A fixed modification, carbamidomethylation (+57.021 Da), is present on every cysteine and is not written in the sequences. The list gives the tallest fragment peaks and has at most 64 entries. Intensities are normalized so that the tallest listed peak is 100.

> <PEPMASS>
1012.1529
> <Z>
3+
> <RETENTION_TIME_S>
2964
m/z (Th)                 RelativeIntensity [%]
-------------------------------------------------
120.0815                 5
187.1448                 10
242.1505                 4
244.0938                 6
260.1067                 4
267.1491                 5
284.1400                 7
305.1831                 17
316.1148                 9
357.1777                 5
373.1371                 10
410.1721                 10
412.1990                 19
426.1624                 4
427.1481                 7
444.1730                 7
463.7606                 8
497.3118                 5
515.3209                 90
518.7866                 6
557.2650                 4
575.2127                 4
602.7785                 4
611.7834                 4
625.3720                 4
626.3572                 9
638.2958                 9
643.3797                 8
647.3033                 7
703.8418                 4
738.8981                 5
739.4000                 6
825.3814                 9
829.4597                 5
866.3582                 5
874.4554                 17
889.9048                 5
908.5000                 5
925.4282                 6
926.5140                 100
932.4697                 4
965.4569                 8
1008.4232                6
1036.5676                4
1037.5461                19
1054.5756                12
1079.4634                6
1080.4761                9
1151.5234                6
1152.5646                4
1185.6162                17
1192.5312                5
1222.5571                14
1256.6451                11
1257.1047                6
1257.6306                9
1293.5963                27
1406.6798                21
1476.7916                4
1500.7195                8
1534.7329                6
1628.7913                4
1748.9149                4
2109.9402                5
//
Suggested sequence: (ac)-ICIDGGHAVDAAAIQDEAMQPWQPLGTK
Probability: 99%
Also possible: none
Modifications: acetylation on the N-terminus; Elemental formula: C131H204N36O43S2; Monoisotopic mass: 3033.4324 Da; Precursor mass error: +1.5 ppm; Share of listed intensity explained: 80%; Taxon: Homo sapiens
Matched peaks: {"y3": 305.1831, "y5": 515.3209, "y6": 643.3797, "y7": 829.4597, "y8": 926.5140, "y8++": 463.7606, "y9": 1054.5756, "y10": 1185.6162, "y11": 1256.6451, "y13": 1500.7195, "y14": 1628.7913, "b9": 965.4569, "b10": 1080.4761, "b11": 1151.5234, "b12": 1222.5571, "b12++": 611.7834, "b13": 1293.5963, "b13++": 647.3033, "b14": 1406.6798, "b14++": 703.8418, "b15": 1534.7329, "b16++": 825.3814, "b17++": 889.9048, "b18++": 925.4282, "y5-H2O": 497.3118, "y6-H2O": 625.3720, "y6-NH3": 626.3572, "y8-H2O": 908.5000, "y9-H2O": 1036.5676, "y9-NH3": 1037.5461, "y9-H2O++": 518.7866, "b12-H2O++": 602.7785, "b13-H2O++": 638.2958, "internal IQ": 242.1505, "internal QD": 244.0938, "internal MQ": 260.1067, "internal PW": 284.1400, "internal DEA": 316.1148, "internal IQD": 357.1777, "internal QDE": 373.1371, "internal QPW": 412.1990, "internal QDEA": 444.1730}

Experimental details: Origin (species): Homo sapiens. Fragmentation by HCD.